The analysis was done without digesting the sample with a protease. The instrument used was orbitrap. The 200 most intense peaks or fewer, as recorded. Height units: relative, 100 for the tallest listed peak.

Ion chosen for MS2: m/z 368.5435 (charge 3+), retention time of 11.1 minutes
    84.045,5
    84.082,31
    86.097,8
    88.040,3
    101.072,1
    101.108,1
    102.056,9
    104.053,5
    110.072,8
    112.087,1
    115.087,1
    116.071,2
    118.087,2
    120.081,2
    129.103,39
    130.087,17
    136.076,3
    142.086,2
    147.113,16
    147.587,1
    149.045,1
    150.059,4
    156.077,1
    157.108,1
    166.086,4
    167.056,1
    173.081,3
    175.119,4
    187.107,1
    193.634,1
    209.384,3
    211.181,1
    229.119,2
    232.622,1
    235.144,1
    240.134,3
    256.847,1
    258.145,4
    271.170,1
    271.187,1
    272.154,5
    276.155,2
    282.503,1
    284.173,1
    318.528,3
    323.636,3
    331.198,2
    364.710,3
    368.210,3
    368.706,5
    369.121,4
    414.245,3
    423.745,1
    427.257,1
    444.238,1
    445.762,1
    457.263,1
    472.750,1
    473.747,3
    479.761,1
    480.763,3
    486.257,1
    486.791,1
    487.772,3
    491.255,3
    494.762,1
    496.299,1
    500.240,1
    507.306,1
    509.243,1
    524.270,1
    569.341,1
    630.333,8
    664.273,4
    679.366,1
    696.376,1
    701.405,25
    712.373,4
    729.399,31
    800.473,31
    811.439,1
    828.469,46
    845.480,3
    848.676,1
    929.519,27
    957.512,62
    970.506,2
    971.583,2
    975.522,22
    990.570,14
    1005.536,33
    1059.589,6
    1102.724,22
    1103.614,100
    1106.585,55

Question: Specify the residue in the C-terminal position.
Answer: K = lysine.

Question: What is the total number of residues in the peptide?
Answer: Peptide length = 9 residues.

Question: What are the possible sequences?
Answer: RRTESVVEK (confidence 0.99)

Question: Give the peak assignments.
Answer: {"147.113": "y1 +K", "276.155": "y2 +E", "157.108": "b2++ +RR", "272.154": "b4++ +TE", "630.333": "b5 +S", "729.399": "b6 +V", "828.469": "b7 +V", "957.512": "b8 +E", "129.103": "y1-H2O", "130.087": "y1-NH3", "258.145": "y2-H2O", "457.263": "y4-NH3", "712.373": "b6-NH3", "811.439": "b7-NH3", "701.405": "a6", "800.473": "a7", "929.519": "a8", "1103.614": "precursor", "84.045": "imm. E-H2O", "84.082": "imm. K-NH3", "101.108": "imm. K", "102.056": "imm. E", "112.087": "imm. R-NH3"}

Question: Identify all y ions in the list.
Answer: y1 and y2.

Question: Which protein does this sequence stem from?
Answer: Plexin-C1 (PLXNC1, O60486), residues 1127 to 1135; number of other genes with the same peptide: 1.

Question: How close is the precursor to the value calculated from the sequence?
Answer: The calculated m/z comes out at 368.5438, for an error of -0.7 ppm.